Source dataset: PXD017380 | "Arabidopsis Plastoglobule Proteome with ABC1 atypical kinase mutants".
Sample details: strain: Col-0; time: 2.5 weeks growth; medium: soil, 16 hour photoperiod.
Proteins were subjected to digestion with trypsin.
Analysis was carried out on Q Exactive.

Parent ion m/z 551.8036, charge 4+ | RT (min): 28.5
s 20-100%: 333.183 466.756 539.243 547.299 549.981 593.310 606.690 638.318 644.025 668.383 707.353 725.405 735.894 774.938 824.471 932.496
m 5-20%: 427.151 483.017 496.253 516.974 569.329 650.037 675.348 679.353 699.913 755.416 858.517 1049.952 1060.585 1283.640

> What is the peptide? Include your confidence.
QEEGIVVNKFKPKNPYTGR
Probability: 99%

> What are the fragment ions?
333.18	y(3)+
427.15	b(4)-NH3+
466.76	y(8)++
496.25	y(4)+
539.24	b(5)-H2O+
547.30	precursor-H2O++++
549.98	y(14)+++
593.31	y(5)+
606.69	y(16)+++
638.32	b(6)-H2O+
668.38	y(11)++
707.35	y(6)+
725.41	y(12)++
774.94	y(13)++
824.47	y(14)++
932.50	y(8)+
1060.59	y(9)+

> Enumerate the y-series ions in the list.
y3, y4, y5, y6, y8, y9, y11, y12, y13, y14 and y16.